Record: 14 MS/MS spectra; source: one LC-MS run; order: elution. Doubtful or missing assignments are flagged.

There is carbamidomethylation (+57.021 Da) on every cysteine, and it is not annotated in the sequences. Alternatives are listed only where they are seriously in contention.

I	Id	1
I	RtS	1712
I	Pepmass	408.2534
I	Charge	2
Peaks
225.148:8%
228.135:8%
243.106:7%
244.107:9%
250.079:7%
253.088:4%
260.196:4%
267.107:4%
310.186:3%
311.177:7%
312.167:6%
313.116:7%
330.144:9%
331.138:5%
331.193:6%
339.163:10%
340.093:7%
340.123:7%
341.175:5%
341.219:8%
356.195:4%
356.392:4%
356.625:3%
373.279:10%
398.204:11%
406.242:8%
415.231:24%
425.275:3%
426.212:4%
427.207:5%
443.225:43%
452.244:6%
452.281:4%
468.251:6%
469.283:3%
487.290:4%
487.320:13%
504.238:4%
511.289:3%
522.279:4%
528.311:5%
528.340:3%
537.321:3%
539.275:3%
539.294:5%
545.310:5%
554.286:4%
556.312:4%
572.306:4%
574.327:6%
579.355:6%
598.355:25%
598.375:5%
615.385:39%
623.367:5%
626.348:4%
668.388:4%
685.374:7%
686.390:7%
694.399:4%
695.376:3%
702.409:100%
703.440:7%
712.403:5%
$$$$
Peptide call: LSQNLLK
Confidence in the match: likely, 75%
Assignments: 702.41: y6; 443.23: b4; 615.39: y5; 598.36: y5-NH3; 415.23: a4; 487.32: y4; 373.28: y3; 228.14: int NL; 341.22: int NLL; 243.11: int QN; 311.18: b3-H2O; 528.31: a5; 556.31: b5; 260.20: y2; 539.28: b5-NH3

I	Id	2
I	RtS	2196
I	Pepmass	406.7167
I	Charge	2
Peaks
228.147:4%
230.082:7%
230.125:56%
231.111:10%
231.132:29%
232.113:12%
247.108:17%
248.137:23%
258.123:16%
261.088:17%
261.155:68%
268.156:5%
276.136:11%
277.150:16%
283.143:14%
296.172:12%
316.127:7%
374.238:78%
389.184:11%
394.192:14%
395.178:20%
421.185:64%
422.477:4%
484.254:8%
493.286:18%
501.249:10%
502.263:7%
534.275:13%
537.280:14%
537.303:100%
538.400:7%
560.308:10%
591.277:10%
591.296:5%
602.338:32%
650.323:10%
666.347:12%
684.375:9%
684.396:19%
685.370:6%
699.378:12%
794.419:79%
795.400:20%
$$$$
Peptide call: unidentified

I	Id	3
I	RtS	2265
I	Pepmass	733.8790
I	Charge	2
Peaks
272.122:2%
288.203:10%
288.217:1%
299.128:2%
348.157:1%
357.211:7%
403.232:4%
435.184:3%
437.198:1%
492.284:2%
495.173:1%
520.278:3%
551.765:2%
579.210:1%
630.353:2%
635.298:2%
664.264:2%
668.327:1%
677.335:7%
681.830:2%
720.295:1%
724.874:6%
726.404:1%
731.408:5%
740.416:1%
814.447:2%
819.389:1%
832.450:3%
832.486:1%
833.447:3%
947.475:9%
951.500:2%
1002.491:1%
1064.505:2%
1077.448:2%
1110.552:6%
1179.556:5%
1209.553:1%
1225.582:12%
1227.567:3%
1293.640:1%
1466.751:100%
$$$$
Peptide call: DLKM[Oxidation]SEVKATNSK
Confidence in the match: toss-up, 40%
Assignments: 1466.75: precursor; 947.48: b8; 357.21: b3; 724.87: precursor-H2O++; 1110.55: y10; 520.28: y5; 630.35: y6-H2O; 819.39: b7

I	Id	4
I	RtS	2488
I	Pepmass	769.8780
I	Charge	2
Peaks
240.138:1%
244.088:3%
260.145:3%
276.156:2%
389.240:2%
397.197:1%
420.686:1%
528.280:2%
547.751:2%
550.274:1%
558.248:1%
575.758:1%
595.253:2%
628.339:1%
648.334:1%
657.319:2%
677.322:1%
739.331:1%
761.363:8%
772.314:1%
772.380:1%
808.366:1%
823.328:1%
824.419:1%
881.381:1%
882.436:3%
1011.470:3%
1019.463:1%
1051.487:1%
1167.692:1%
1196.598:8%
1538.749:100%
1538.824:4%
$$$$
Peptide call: unknown

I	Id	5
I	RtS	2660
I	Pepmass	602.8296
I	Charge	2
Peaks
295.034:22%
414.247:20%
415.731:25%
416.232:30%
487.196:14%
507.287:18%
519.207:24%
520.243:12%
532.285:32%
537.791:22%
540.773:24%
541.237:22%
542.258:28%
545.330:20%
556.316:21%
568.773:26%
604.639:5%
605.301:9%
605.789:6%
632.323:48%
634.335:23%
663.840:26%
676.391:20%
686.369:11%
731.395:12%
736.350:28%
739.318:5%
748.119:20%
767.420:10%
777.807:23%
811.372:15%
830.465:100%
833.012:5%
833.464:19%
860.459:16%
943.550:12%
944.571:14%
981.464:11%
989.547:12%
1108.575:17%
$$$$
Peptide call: SSSIVVIAEGDK
Confidence in the match: likely, 65%
Assignments: 830.47: y8; 632.32: y6; 415.73: y8++; 507.29: y10-NH3++; 731.40: y7; 943.55: y9

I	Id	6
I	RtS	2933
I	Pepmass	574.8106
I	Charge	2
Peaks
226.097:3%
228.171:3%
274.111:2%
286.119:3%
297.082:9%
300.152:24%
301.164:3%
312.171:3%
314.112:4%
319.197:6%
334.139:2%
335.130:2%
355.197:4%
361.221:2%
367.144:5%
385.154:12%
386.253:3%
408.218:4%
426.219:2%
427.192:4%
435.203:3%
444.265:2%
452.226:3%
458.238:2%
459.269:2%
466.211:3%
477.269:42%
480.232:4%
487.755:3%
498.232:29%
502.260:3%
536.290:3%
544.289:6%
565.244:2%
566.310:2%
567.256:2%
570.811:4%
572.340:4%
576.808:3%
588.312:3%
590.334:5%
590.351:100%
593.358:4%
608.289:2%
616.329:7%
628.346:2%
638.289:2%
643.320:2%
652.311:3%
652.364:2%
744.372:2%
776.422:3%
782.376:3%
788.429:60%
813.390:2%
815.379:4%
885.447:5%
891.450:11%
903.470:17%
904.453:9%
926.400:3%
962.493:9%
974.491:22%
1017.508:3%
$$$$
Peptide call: no confident match

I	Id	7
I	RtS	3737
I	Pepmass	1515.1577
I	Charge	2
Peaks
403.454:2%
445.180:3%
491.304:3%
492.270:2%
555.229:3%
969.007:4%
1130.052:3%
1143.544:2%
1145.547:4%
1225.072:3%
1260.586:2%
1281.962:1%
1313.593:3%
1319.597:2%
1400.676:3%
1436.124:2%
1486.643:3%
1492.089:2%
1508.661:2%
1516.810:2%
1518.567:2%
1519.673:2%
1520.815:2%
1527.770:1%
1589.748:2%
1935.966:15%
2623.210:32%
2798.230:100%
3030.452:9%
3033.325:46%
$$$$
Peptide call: none found

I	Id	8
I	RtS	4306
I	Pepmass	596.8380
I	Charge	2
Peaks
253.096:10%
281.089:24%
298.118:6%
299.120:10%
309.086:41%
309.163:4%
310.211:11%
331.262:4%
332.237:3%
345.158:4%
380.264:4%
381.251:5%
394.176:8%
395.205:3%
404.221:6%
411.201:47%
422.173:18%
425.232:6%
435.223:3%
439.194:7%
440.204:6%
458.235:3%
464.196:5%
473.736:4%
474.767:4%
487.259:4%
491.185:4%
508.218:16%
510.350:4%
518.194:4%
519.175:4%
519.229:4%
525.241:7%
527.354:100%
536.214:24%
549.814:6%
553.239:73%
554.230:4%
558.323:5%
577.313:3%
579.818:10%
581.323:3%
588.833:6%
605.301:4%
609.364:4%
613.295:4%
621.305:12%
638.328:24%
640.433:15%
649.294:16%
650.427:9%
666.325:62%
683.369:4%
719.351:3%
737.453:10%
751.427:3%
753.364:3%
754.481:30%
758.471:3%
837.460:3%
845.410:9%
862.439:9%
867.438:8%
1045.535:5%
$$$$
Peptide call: unassigned

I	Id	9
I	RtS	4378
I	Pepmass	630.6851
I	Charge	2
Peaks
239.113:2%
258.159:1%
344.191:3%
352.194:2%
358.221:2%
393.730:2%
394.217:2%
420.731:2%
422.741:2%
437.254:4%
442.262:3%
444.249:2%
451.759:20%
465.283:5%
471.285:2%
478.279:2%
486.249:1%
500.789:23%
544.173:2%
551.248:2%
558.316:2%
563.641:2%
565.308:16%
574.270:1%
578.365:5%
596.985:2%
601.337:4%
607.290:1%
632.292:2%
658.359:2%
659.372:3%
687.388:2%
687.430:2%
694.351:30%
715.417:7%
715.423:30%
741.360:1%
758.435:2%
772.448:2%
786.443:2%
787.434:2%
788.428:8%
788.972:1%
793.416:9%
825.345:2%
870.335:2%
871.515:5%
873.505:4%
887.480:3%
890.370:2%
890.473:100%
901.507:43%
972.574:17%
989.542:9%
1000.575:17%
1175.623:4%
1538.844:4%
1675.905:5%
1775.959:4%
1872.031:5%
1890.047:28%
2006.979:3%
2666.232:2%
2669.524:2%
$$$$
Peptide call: no confident match

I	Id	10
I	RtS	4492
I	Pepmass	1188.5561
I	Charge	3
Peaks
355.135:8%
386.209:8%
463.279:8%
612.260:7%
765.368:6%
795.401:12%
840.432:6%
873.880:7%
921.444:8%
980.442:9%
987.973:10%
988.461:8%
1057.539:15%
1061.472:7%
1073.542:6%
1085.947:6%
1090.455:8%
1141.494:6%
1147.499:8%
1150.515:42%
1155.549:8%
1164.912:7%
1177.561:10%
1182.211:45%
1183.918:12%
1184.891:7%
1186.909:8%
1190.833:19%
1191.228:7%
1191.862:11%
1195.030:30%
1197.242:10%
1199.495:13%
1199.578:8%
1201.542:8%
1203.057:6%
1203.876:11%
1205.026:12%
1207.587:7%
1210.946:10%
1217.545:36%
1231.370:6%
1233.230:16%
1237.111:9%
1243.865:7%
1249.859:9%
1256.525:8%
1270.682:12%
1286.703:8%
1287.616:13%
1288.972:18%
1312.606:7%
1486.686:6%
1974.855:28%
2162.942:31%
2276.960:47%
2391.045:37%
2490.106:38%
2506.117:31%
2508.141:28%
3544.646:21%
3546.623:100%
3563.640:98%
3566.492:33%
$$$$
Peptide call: unknown

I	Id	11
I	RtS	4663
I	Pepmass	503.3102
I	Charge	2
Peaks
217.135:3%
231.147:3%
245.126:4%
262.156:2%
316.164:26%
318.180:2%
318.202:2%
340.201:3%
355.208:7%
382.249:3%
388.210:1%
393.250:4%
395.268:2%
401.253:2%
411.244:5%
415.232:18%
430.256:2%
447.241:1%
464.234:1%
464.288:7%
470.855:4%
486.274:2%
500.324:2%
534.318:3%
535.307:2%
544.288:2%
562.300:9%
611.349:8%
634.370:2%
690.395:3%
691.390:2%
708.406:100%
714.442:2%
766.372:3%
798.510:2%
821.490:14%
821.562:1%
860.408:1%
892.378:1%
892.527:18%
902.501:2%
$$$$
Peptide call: none found

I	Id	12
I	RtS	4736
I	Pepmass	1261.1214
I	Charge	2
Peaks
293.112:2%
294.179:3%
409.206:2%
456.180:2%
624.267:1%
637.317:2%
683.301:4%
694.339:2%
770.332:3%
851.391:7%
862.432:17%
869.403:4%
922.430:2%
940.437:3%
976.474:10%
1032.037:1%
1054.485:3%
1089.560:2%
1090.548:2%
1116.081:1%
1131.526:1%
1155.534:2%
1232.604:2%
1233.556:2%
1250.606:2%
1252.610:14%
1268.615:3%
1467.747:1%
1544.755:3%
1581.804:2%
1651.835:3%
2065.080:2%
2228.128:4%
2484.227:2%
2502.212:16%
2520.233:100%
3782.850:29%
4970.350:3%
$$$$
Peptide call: no reliable match
Part of the spectrum fits: EYYLNSVANTIYLNPAGDLDFK, 2+, precursor 1260.62. Ions: 293.11: b2; 294.18: y2; 409.21: y3; 456.18: b3; 637.32: y5; 683.30: b5; 694.34: y6; 770.33: b6; 862.43: y8; 869.40: b7; 940.44: b8; 976.47: y9; 1054.49: b9; 1089.56: y10; 1155.53: b10; 1268.62: b11; 1544.76: b13; 1651.84: y15; 2228.13: y20

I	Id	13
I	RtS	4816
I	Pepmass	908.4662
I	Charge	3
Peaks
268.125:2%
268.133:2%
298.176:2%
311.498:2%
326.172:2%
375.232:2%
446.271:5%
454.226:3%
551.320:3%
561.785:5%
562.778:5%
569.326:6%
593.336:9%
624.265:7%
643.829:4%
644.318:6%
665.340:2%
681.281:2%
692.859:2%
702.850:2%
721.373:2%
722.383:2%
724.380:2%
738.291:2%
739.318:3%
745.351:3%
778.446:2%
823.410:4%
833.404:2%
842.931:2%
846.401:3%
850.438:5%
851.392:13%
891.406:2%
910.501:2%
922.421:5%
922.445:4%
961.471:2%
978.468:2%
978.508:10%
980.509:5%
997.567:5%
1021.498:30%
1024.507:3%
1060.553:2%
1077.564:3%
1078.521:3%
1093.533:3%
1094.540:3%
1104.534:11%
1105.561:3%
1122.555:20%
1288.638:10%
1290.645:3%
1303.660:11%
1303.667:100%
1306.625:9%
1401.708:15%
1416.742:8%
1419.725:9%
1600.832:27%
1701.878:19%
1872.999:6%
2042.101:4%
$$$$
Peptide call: unassigned
Part of the spectrum fits: YITDMGGIAVTPSIPEVQQEFASLR, 3+, precursor 908.13. Ions: 446.27: y4; 624.27: b5; 722.38: y6; 850.44: y7; 851.39: b8; 1021.50: b10; 1077.56: y9; 1122.56: b11; 1303.67: y11; 1416.74: y12; 1419.73: b14; 1600.83: y14; 1701.88: y15; 2042.10: y19

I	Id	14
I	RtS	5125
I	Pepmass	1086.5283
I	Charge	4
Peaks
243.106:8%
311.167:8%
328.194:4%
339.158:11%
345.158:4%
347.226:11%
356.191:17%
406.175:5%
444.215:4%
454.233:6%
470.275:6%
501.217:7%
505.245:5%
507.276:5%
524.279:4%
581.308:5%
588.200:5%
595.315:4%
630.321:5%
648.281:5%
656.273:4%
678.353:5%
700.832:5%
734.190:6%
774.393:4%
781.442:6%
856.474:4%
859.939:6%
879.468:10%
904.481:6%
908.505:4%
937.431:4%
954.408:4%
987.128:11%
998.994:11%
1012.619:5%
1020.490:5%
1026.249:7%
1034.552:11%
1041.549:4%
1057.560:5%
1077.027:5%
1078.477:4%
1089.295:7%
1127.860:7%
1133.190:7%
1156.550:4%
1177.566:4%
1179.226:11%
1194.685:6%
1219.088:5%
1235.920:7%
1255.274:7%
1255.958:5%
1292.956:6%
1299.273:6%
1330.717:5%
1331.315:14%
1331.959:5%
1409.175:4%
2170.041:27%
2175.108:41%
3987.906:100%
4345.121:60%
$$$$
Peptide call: unidentified

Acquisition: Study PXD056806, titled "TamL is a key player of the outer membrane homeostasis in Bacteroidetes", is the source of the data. Derived from Flavobacterium johnsoniae. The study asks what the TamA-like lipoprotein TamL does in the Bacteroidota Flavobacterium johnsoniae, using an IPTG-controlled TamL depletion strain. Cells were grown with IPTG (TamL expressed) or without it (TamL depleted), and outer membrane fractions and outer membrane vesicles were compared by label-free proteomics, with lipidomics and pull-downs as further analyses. Sample details: medium: CYE medium. The digesting enzyme was trypsin. Which instrument? timsTOF Pro.